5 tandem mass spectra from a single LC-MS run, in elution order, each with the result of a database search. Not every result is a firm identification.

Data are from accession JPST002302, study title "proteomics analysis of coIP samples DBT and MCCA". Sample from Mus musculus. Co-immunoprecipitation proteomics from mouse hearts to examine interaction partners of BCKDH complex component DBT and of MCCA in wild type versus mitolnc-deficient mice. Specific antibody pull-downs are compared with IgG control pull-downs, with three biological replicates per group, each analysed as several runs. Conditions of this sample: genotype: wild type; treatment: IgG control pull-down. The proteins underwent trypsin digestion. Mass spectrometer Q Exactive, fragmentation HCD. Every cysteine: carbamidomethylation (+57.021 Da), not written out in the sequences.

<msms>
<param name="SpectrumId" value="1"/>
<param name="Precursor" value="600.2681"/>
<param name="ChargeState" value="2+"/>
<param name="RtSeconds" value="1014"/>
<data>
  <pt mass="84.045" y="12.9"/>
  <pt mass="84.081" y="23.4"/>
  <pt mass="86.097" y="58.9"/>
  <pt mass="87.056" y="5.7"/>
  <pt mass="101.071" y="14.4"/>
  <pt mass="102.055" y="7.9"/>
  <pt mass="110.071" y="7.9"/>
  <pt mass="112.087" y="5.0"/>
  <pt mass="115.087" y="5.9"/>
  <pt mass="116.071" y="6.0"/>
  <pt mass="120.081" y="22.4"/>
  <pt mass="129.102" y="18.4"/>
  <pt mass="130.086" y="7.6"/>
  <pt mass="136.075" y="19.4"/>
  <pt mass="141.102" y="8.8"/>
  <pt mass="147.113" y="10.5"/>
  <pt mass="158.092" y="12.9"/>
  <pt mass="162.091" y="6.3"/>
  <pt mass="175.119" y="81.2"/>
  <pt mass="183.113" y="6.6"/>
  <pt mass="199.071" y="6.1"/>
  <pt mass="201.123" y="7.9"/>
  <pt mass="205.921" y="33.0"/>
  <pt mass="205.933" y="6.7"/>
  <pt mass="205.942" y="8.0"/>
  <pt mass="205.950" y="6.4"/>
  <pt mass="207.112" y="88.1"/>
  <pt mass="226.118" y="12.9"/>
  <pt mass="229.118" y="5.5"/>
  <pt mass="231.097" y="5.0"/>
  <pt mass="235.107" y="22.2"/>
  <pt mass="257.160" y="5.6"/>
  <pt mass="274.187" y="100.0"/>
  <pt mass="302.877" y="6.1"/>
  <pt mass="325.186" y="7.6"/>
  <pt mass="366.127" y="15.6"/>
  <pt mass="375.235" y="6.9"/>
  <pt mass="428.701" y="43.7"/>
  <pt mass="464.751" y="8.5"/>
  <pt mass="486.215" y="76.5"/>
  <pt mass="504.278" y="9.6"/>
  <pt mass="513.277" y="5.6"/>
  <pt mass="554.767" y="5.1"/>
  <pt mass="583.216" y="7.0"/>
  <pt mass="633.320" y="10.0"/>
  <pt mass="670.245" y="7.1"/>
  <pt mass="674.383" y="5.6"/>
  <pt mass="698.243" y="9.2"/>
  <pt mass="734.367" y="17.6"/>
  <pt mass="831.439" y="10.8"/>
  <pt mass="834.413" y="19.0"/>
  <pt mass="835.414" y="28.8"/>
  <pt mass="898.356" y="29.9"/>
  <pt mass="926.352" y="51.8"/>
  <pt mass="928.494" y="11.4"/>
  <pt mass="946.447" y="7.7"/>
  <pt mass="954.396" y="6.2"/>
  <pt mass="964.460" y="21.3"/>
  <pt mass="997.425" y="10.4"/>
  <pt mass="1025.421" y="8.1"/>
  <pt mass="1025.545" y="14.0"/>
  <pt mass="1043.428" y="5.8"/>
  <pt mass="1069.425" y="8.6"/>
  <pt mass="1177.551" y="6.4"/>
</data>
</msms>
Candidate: not identified

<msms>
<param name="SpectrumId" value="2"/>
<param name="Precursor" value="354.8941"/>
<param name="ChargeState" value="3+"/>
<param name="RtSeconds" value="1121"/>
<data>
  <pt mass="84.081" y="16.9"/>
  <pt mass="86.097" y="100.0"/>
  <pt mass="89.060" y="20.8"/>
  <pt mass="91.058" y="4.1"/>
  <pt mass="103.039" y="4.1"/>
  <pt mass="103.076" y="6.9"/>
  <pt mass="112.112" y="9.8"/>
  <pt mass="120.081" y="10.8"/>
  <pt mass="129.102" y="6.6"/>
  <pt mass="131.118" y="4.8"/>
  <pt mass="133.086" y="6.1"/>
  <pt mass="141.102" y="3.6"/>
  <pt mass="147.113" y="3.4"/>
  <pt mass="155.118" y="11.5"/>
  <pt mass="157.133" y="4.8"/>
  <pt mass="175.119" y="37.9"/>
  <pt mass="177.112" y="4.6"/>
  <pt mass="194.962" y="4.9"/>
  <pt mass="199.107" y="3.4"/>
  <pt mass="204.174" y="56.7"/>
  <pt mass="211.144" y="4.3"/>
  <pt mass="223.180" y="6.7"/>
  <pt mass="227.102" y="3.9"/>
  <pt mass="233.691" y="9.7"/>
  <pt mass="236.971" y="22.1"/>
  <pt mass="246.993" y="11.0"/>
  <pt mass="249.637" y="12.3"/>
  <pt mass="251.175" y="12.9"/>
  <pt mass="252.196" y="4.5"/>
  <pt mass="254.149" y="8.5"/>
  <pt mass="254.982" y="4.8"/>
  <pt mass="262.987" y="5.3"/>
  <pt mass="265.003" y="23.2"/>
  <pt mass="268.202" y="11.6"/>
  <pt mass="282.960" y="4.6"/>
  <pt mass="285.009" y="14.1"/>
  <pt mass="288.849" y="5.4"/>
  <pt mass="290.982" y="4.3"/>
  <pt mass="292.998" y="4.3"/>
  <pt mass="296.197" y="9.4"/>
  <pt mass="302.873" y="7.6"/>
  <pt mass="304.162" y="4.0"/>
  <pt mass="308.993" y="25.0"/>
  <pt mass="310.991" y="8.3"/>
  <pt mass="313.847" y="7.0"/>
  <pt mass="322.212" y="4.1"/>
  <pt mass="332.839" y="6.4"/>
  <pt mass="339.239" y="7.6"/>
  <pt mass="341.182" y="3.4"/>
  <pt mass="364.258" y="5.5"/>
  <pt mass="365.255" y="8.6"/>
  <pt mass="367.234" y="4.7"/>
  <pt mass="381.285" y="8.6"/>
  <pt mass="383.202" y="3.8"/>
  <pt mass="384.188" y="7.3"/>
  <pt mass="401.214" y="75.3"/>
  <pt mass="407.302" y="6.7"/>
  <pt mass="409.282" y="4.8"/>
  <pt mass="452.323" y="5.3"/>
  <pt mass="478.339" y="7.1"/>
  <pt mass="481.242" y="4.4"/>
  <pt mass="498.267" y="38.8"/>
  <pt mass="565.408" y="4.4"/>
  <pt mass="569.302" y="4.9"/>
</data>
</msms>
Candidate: (+26)-IKIIAPPER, strong, 85% or another sequence or form, very weak, 15%
Monoisotopic mass: 1061.6597 Da
Marked peaks: 84.081 -> imm(K-NH3) | 86.097 -> imm(L/I) | 112.112 -> a1+ | 175.119 -> y1+ | 199.107 -> int(PE-CO) | 227.102 -> int(PE) | 249.637 -> y4++ | 251.175 -> b2-NH3+ | 268.202 -> b2+ | 304.162 -> y2+ | 364.258 -> b3-NH3+ | 381.285 -> b3+ | 383.202 -> y3-H2O+ | 384.188 -> y3-NH3+ | 401.214 -> y3+ | 481.242 -> y4-NH3+ | 498.267 -> y4+ | 565.408 -> b5+ | 569.302 -> y5+

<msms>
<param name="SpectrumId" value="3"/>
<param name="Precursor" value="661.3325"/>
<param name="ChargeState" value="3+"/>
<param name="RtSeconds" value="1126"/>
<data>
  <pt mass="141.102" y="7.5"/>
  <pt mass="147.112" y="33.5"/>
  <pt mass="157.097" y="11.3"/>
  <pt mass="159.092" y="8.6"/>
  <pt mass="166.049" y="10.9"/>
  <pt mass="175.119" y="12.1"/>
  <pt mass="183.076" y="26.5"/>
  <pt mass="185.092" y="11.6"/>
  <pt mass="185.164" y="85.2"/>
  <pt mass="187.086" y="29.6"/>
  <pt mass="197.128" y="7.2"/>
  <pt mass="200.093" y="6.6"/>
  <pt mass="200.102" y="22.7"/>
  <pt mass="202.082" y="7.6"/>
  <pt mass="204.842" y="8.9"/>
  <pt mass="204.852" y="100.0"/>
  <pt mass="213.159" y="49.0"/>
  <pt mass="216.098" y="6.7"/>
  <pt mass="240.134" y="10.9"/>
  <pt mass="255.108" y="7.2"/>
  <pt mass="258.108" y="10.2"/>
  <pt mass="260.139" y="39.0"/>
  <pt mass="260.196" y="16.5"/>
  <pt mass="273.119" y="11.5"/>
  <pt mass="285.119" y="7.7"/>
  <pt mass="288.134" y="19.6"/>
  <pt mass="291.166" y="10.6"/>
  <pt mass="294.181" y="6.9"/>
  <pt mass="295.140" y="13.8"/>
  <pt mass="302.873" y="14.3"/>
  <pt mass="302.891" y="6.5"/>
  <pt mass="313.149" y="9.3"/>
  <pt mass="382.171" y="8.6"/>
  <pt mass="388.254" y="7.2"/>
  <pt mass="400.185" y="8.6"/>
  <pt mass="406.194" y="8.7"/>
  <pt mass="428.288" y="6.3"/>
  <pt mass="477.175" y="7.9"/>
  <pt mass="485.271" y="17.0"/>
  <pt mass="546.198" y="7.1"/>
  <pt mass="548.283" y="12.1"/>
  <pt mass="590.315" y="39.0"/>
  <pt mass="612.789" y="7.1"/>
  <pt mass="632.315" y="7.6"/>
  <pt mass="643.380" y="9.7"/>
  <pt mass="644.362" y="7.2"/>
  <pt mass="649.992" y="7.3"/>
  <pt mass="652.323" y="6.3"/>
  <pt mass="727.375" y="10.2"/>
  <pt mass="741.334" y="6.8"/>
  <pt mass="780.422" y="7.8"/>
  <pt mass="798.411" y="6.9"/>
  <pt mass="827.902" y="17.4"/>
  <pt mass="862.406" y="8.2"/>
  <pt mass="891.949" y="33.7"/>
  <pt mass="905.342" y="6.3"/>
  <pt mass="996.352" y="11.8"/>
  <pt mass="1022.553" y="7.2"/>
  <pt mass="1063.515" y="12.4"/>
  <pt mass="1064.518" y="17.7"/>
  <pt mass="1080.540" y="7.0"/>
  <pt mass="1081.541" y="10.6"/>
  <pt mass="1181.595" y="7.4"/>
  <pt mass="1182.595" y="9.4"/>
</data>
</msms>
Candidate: AQKDEEKMEIQEIQLK, carrying a sodium ion in place of a proton (+21.982 Da) at an undetermined site, strong, 90%
Marked peaks: 147.112 -> y1+ | 183.076 -> b2-NH3+ | 200.102 -> b2+ | 260.196 -> y2+ | 388.254 -> y3+ | 406.194 -> b7-H2O++ | 612.789 -> b10++ | 741.334 -> b12++ | 827.902 -> y13++ | 891.949 -> y14++ | 1022.553 -> y8+

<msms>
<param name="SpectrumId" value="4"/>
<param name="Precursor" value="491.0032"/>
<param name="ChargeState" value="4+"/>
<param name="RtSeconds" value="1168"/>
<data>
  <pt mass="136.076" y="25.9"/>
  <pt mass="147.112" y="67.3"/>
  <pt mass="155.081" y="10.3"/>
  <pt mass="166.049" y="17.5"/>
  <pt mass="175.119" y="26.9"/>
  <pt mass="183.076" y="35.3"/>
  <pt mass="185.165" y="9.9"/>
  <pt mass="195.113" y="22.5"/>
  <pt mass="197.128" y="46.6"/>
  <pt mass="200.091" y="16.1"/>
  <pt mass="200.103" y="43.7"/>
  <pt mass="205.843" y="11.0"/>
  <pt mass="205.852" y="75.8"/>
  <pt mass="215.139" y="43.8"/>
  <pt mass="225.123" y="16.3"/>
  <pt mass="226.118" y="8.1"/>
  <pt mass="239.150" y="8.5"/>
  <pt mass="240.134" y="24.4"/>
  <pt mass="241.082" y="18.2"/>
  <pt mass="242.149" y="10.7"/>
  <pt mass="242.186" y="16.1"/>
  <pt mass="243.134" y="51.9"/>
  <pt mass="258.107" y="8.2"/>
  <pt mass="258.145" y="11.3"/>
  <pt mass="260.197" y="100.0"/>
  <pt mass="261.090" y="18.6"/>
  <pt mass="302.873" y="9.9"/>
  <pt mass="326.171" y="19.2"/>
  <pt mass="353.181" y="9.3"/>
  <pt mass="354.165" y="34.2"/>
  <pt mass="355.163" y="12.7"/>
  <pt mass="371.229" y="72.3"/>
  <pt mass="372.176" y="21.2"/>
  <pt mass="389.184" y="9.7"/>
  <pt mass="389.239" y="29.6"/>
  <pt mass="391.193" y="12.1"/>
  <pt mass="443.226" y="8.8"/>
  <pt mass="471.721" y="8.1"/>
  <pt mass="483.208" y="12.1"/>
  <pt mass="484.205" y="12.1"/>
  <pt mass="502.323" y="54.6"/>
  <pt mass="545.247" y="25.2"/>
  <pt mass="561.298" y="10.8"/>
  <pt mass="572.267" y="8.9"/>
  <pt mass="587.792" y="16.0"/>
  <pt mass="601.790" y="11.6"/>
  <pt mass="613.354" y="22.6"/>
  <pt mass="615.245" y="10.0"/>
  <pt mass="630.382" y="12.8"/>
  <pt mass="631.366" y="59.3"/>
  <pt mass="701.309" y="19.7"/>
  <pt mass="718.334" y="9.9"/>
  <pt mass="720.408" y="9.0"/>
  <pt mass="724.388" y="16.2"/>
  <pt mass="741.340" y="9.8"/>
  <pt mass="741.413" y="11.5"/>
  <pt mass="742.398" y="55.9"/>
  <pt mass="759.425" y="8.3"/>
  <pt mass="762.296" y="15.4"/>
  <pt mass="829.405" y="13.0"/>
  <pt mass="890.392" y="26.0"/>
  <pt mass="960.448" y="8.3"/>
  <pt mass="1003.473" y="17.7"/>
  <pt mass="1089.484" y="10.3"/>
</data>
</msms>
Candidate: AQKDEEKMEIQEIQ(deam)LK, very strong, 99%
Chemical formula: C83H141N21O31S
Monoisotopic mass: 1959.9823 Da
Marked peaks: 147.112 -> y1+ | 183.076 -> b2-NH3+ | 200.103 -> b2+ | 215.139 -> int(EI-CO) | 225.123 -> int(EI-H2O) | 240.134 -> int(EK-H2O) | 242.149 -> int(IQ) | 242.186 -> y2-H2O+ | 243.134 -> int(EI) | 258.107 -> int(QE) | 258.145 -> int(EK) | 260.197 -> y2+ | 261.090 -> int(ME) | 354.165 -> int(EIQ(deam)-H2O) | 371.229 -> y3-H2O+ | 372.176 -> int(EIQ(deam)) | 389.184 -> int(EKM) | 389.239 -> y3+ | 443.226 -> b4+ | 471.721 -> b8-H2O++ | 502.323 -> y4+ | 545.247 -> b9++ | 572.267 -> b5+ | 601.790 -> b10++ | 613.354 -> y5-H2O+ | 631.366 -> y5+ | 701.309 -> b6+ | 741.413 -> y6-H2O+ | 742.398 -> y6-NH3+ | 759.425 -> y6+ | 829.405 -> b7+ | 960.448 -> b8+ | 1089.484 -> b9+

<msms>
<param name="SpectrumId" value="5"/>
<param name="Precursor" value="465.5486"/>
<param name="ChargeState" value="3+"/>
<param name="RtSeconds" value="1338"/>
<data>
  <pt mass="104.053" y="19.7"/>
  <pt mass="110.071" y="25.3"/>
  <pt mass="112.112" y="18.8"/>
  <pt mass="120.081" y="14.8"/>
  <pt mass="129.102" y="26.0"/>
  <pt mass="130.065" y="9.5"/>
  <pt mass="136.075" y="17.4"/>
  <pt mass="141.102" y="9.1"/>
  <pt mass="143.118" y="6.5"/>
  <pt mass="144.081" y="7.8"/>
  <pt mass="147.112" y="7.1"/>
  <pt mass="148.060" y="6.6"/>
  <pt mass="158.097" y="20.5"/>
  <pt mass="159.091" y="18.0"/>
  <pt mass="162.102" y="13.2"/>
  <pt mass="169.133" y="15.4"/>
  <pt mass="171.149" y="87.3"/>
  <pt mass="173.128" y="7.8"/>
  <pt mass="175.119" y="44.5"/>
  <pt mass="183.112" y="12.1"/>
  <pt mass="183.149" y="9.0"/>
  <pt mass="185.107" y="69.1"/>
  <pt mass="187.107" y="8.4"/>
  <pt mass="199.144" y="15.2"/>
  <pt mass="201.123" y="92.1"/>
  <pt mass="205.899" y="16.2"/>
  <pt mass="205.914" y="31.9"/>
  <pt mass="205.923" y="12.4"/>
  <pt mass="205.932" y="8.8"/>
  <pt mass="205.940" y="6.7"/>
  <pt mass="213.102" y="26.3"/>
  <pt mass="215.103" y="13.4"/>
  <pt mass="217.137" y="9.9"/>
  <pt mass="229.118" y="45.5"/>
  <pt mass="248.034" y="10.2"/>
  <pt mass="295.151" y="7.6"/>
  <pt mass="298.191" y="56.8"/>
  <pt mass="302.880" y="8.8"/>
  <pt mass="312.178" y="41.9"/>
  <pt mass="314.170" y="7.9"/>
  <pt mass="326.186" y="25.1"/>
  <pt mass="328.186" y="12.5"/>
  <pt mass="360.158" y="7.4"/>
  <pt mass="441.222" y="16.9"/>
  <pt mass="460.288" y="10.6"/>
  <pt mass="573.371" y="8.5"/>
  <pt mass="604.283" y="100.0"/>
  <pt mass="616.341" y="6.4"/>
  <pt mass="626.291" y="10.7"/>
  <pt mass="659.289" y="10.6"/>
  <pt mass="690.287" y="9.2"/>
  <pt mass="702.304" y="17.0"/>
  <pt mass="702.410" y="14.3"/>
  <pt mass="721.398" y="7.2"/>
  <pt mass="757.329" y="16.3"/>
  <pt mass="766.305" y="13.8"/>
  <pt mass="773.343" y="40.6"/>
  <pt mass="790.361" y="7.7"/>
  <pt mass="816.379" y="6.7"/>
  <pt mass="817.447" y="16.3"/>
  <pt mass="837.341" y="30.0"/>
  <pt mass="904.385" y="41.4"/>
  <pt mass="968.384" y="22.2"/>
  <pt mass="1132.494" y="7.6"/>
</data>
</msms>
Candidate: VVDLMAYM(ox)ASKE with a sodium ion in place of a proton (+21.982 Da) (unlocalised), weak, 40% or another sequence or form, weak, 60%
Marked peaks: 104.053 -> imm(M) | 136.075 -> imm(Y) | 171.149 -> a2+ | 199.144 -> b2+ | 314.170 -> b3+ | 702.304 -> y6-CH4SO+ | 766.305 -> y6+ | 773.343 -> y7-CH4SO+ | 837.341 -> y7+ | 904.385 -> y8-CH4SO+ | 968.384 -> y8+ | 1132.494 -> y10-CH4SO+